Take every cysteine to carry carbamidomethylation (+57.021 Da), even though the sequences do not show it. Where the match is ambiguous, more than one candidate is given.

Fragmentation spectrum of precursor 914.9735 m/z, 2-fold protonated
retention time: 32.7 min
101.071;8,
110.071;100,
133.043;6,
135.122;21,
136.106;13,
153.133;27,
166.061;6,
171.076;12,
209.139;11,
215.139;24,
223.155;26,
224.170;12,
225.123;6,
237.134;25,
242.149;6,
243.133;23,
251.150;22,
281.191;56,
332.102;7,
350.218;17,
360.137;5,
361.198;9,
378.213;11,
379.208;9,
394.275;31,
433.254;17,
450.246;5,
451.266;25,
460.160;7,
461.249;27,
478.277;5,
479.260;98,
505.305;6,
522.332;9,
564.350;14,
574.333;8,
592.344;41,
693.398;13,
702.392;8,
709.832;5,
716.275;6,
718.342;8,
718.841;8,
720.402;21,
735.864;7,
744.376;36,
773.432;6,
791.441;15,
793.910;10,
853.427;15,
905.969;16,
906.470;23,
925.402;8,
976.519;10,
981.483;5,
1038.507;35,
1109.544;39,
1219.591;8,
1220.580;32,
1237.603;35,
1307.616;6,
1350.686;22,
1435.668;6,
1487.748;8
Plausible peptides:
* EIVHIQAGQCGNQIGAK[Label:13C(6)] (low)
* EIVHLQAGQCGNQIGAK[Label:13C(6)] (low)
The sequence fits with Ile and with Leu.
Precursor neutral mass: 1827.932 Da
Ions assigned under the best match:
mz,ion
153.133,y1
224.170,y2
281.191,y3
394.275,y4
522.332,y5
693.398,y7
853.427,y8
981.483,y9
1038.507,y10
1109.544,y11
1237.603,y12
1350.686,y13
1487.748,y14
744.376,y14++
793.910,y15++
243.133,b2
479.260,b4
592.344,b5
720.402,b6
791.441,b7
976.519,b9
1307.616,b12
1435.668,b13
718.342,b13++
135.122,y1-H2O
136.106,y1-NH3
505.305,y5-NH3
1220.580,y12-NH3
735.864,y14-NH3++
225.123,b2-H2O
461.249,b4-H2O
574.333,b5-H2O
702.392,b6-H2O
773.432,b7-H2O
709.832,b13-NH3++
215.139,a2
451.266,a4
564.350,a5
905.969,precursor-H2O++
209.139,internal VH-CO
223.155,internal HI-CO
237.134,internal VH
242.149,internal IQ
251.150,internal HI
332.102,internal CGN
350.218,internal IVH
379.208,internal HIQ
450.246,internal HIQA
460.160,internal QCGN
478.277,internal VHIQ
101.071,imm Q
110.071,imm H
133.043,imm C(cam)
718.841,b13++ M+1
906.470,precursor-H2O++ M+1

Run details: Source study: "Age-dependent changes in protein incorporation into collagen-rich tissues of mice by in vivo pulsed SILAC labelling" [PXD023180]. Taxon: Mus musculus. Sample conditions: treatment: pulsed SILAC heavy lysine diet. Proteins were cut into peptides with trypsin. Ions fragmented via HCD.